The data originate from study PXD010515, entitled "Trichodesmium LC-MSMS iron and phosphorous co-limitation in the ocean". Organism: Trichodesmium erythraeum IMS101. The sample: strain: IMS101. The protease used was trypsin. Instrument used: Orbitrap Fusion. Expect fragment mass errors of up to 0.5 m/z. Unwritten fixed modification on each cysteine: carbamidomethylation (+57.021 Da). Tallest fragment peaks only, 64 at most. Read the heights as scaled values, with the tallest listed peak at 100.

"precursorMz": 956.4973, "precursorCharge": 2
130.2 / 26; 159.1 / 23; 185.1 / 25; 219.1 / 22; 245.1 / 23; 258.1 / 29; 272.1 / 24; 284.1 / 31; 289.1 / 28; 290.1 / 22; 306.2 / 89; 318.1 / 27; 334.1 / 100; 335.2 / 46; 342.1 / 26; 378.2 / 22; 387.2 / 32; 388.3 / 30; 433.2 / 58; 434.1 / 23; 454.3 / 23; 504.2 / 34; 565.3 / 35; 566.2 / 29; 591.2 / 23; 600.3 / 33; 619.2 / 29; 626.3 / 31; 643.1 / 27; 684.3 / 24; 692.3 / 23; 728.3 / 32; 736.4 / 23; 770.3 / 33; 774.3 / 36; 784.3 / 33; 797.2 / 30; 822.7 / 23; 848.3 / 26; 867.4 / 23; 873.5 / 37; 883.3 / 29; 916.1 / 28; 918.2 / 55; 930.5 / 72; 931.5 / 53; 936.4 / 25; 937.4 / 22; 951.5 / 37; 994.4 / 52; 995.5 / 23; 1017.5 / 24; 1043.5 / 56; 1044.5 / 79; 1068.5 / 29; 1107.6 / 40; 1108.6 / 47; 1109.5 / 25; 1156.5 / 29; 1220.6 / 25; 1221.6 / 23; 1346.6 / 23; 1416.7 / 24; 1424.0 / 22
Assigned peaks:
m/z 937.4: y8
m/z 994.4: y9
m/z 1107.6: y10
m/z 1220.6: y11
m/z 334.1: b2
m/z 433.2: b3
m/z 504.2: b4
m/z 591.2: b5
m/z 692.3: b6
m/z 848.3: y7-H2O
m/z 306.2: a2
m/z 434.1: b3 M+1
m/z 995.5: y9 M+1
m/z 1221.6: y11 M+1
Candidate: WFVASTIIGATTM[+15.9949]EQLK
Estimated confidence: 98%
Monoisotopic mass: 1910.9812 Da
Matched intensity: 26%
Bonds covered: 8 of 16
Species: Trichodesmium erythraeum
Neutral mass: 1910.980 Da
Residues whose order the peaks leave open: W1-F2, A10-K17